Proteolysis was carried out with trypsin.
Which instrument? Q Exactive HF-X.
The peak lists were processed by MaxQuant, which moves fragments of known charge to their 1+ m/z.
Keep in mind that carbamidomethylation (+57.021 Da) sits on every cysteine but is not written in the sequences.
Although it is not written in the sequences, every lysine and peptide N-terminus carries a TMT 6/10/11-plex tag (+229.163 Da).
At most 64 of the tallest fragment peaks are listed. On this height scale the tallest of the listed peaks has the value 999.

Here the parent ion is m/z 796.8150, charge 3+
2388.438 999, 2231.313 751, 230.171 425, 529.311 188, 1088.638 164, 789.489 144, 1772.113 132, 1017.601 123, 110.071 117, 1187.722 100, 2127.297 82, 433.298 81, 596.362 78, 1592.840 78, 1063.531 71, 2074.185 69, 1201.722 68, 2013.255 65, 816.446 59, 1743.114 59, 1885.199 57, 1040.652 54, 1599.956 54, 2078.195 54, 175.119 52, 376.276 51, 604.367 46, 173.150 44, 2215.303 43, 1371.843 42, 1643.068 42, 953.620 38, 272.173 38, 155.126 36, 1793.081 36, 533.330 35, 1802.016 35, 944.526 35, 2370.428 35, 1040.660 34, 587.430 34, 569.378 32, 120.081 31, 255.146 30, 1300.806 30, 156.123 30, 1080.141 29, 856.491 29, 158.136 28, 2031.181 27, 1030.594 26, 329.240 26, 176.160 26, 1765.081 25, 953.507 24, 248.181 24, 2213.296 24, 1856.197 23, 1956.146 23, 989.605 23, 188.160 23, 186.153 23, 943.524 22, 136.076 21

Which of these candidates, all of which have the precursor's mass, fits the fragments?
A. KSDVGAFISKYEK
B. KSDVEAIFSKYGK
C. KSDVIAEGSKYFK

Candidate B: KSDVEAIFSKYGK.

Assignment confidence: confident, 99%
Identified fragments:
- y1, 376.28
- y2, 433.30
- y3, 596.36
- y4, 953.62
- y5, 1040.65
- y6, 1187.72
- y7, 1300.81
- y8, 1371.84
- y10, 1599.96
- y12, 1802.02
- b1, 587.43
- b3, 789.49
- b5, 1017.60
- b6, 1088.64
- b7, 1201.72
- b10, 1793.08
- b11, 1956.15
- a5, 989.61
- a10, 1765.08
- precursor, 2388.44
- imm. F, 120.08
- imm. Y, 136.08
- intact tag, 230.17